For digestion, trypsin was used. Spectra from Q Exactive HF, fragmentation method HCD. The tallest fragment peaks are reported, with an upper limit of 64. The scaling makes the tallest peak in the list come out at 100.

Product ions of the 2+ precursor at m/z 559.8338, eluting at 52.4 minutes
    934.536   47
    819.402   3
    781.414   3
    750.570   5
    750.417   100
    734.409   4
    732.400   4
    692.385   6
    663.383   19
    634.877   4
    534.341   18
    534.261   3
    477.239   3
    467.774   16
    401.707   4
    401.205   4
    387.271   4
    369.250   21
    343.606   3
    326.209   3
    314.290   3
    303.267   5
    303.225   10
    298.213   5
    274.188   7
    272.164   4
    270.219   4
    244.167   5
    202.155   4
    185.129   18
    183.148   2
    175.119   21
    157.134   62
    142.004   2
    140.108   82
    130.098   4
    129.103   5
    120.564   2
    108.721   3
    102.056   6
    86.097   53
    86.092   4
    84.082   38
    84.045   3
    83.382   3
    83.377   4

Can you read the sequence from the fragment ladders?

For the precursor at m/z 559.8338 in charge state 2+, the neutral mass is 1117.653 Da.

y ladder, read from the C-terminal end, beginning with water plus a proton (19.018):
y1 175.119: +156.101 = R
y2 274.188: +99.069 = V
y3 387.271: +113.083 = L/I
y4 534.341: +147.070 = F
y5 663.383: +129.042 = E
y6 750.417: +87.034 = S
y ion 934.536: +184.119 = a gap that fits A + L/I (order open)
Remaining mass between the last y ion and MH+: 184.12 = a gap that fits A + L/I (order open)

The b series goes from the N-terminus, and its starting value is a proton (1.007):
b2 185.129: +184.122 = a gap that fits A + L/I (order open)
b ion 369.250: +184.121 = a gap that fits A + L/I (order open)
b ion 732.400: +363.150 = unidentified residues
What is left from the last b ion to MH+ less water: 368.25 = unidentified residues

The steps fix {184.122}{184.121}SEFLVR, where a mass stands for residues that they leave open. Read L as L or I.

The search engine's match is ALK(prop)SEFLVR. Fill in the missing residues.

184.122: AL, 184.121 by calculation
184.121: K(prop), 184.121 by calculation
The whole peptide comes to 1117.650 Da, against 1117.653 measured.

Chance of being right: 90%
Fragment assignments:
* 84.05 = immonium E-H2O
* 86.10 = immonium L/I
* 102.06 = immonium E
* 157.13 = a2
* 175.12 = y1
* 185.13 = b2
* 270.22 = int(LK(prop)-CO)
* 274.19 = y2
* 298.21 = int(LK(prop))
* 369.25 = b3
* 387.27 = y3
* 401.21 = int(K(prop)SE)
* 467.77 = y7++
* 477.24 = int(SEFL)
* 534.34 = y4
* 663.38 = y5
* 732.40 = b6
* 750.42 = y6
* 934.54 = y7